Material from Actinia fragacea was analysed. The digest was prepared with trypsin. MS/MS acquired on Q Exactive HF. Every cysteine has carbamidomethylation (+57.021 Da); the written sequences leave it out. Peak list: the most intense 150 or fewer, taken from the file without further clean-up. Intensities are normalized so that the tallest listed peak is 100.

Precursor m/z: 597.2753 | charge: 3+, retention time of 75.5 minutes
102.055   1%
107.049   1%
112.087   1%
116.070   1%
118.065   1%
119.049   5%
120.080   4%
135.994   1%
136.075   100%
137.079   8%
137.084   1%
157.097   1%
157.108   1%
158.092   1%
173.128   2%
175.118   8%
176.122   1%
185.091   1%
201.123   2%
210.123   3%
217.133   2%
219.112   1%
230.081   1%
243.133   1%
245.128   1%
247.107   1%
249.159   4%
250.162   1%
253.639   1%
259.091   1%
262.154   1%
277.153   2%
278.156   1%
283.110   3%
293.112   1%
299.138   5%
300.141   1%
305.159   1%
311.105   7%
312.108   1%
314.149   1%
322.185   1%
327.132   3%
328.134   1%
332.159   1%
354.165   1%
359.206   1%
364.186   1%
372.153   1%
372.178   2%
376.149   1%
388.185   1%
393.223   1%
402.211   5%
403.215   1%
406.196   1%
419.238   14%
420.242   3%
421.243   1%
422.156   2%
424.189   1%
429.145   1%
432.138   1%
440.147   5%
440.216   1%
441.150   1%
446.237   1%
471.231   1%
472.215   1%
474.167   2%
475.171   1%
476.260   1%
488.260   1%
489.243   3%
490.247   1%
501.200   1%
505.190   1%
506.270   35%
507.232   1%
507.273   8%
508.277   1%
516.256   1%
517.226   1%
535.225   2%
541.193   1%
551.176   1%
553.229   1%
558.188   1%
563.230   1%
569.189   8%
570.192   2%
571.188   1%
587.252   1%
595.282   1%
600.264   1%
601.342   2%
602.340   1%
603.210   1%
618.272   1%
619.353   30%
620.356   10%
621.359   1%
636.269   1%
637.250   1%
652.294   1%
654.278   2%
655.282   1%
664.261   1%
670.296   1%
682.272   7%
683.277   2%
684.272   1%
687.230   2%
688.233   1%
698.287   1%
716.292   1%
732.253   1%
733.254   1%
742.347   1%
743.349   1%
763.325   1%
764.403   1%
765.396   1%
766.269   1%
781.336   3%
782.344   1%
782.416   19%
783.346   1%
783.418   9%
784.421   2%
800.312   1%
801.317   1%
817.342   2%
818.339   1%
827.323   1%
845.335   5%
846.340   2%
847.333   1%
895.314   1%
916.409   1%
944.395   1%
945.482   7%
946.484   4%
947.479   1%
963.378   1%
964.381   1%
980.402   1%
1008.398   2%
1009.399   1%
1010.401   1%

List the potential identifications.
M[Oxidation]YEQ[Deamidated]LYYYLSPFR
Confidence: 99%
Could also be: none

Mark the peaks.
- 102.055: Imm-E
- 112.087: Imm-R-NH3
- 120.080: Imm-F
- 136.075: Imm-Y
- 137.079: Imm-Y M+1
- 157.097: internal SP-CO
- 157.108: y1-H2O
- 158.092: y1-NH3
- 173.128: internal LS-CO
- 175.118: y1
- 176.122: y1 M+1
- 185.091: internal SP
- 201.123: internal LS
- 210.123: y3 2+
- 243.133: internal Q[Deamidated]L
- 245.128: y4-NH3 2+
- 247.107: b2-CH4SO
- 249.159: internal LY-CO
- 250.162: internal LY-CO M+1
- 253.639: y4 2+
- 259.091: internal EQ[Deamidated]
- 277.153: internal LY
- 278.156: internal LY M+1
- 283.110: a2
- 293.112: internal YE
- 299.138: internal YY-CO
- 300.141: internal YY-CO M+1
- 305.159: y2-NH3
- 311.105: b2
- 312.108: b2 M+1
- 314.149: internal SPF-H2O
- 322.185: y2
- 327.132: internal YY
- 328.134: internal YY M+1
- 332.159: internal SPF
- 354.165: internal EQ[Deamidated]L-H2O
- 364.186: internal YLS
- 372.178: internal EQ[Deamidated]L
- 376.149: b3-CH4SO
- 402.211: y3-NH3
- 403.215: y3-NH3 M+1
- 406.196: internal Q[Deamidated]LY
- 419.238: y3
- 420.242: y3 M+1
- 421.243: y3 M+2
- 422.156: internal YEQ[Deamidated]
- 440.147: b3
- 440.216: internal LYY
- 441.150: b3 M+1
- 488.260: y4-H2O
- 489.243: y4-NH3
- 490.247: y4-NH3 M+1
- 505.190: b4-CH4SO
- 506.270: y4
- 507.273: y4 M+1
- 508.277: y4 M+2
- 541.193: a4
- 551.176: b4-H2O
- 569.189: b4
- 570.192: b4 M+1
- 601.342: y5-H2O
- 602.340: y5-H2O M+1
- 618.272: b5-CH4SO
- 619.353: y5
- 620.356: y5 M+1
- 621.359: y5 M+2
- 654.278: a5
- 655.282: a5 M+1
- 664.261: b5-H2O
- 682.272: b5
- 683.277: b5 M+1
- 764.403: y6-H2O
- 765.396: y6-NH3
- 781.336: b6-CH4SO
- 782.344: b6-CH4SO M+1
- 782.416: y6
- 783.346: b6-CH4SO M+2
- 783.418: y6 M+1
- 784.421: y6 M+2
- 817.342: a6
- 818.339: a6 M+1
- 827.323: b6-H2O
- 845.335: b6
- 846.340: b6 M+1
- 944.395: b7-CH4SO
- 945.482: y7
- 946.484: y7 M+1
- 947.479: y7 M+2
- 980.402: a7
- 1008.398: b7
- 1009.399: b7 M+1
- 1010.401: b7 M+2

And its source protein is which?
DELTA-actitoxin-Aeq1c (LOC116288142, A0A6P8H2W4, Actinia tenebrosa), residues 167 to 179.

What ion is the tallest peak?
m/z 136.075 is identified as Imm-Y, representing the immonium ion of tyrosine.